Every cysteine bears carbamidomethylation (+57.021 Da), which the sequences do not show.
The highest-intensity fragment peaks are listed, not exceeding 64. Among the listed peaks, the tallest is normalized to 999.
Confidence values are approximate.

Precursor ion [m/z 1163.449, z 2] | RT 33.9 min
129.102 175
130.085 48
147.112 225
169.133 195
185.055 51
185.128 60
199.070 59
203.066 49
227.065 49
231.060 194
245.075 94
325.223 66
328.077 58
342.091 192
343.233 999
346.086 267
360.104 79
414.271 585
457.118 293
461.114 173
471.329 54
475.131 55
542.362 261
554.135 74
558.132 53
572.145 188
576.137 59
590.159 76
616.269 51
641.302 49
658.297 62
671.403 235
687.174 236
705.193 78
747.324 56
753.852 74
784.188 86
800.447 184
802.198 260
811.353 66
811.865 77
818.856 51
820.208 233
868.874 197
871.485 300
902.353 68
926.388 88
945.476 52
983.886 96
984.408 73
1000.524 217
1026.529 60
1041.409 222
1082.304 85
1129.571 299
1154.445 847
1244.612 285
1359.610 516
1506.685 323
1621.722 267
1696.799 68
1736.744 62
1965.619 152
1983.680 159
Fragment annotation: 147.112 (y1 +K); 343.233 (y3 +PV); 414.271 (y4 +A); 542.362 (y5 +K); 671.403 (y6 +E); 800.447 (y7 +E); 871.485 (y8 +A); 1000.524 (y9 +E); 1129.571 (y10 +E); 1244.612 (y11 +D); 1359.610 (y12 +D); 1506.685 (y13 +F); 753.852 (y13(2+)); 1621.722 (y14 +D); 811.353 (y14(2+)); 1736.744 (y15 +D); 868.874 (y15(2+)); 926.388 (y16(2+) +D); 983.886 (y17(2+) +D); 1041.409 (y18(2+) +D); 245.075 (b2 +ED); 360.104 (b3 +D); 475.131 (b4 +D); 590.159 (b5 +D); 705.193 (b6 +D); 820.208 (b7 +D); 1082.304 (b9 +FD); 1983.680 (b17); 129.102 (y1-H2O); 130.085 (y1-NH3); 325.223 (y3-H2O); 227.065 (b2-H2O); 342.091 (b3-H2O); 457.118 (b4-H2O); 572.145 (b5-H2O); 687.174 (b6-H2O); 802.198 (b7-H2O); 1154.445 (precursor-H2O(2+)); 203.066 (DD-CO internal); 231.060 (DD internal); 346.086 (DDD internal); 461.114 (DDDD internal)
Best match: EDDDDDDFDDEEAEEKAPVK (99%)
Modifications: none
Matched intensity: 86%
Residues whose order the peaks leave open: E1-D2, P18-V19

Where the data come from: Biological source: Homo sapiens. Peptides were fragmented with HCD.